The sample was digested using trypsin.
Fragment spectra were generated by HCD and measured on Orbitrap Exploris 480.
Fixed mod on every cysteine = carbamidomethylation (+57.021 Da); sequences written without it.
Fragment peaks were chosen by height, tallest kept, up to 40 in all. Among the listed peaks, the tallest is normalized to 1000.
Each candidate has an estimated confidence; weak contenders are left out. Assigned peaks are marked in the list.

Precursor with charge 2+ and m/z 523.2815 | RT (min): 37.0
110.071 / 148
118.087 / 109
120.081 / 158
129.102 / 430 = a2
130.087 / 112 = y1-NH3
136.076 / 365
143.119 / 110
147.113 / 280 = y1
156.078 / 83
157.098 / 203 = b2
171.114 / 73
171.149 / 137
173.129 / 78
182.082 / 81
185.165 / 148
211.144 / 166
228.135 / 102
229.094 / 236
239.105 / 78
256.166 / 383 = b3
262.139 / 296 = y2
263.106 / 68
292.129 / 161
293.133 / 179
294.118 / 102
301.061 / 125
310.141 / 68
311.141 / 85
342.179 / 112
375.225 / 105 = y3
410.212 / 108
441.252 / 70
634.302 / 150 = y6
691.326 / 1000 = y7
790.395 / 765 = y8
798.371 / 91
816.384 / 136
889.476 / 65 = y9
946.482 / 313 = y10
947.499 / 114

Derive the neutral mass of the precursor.
The calculation (m/z − 1.00728) × 2 returns 1044.548 Da.

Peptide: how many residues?
11 residues.

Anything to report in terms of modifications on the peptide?
No reportable modification.

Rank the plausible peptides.
VGVVGGSDLDK, confident

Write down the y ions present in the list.
y1, y2, y3, y6, y7, y8, y9 and y10.

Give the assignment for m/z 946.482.
The annotation at m/z 946.482 is y10, which stands for the last 10 residues (GVVGGSDLDK), charge 1+.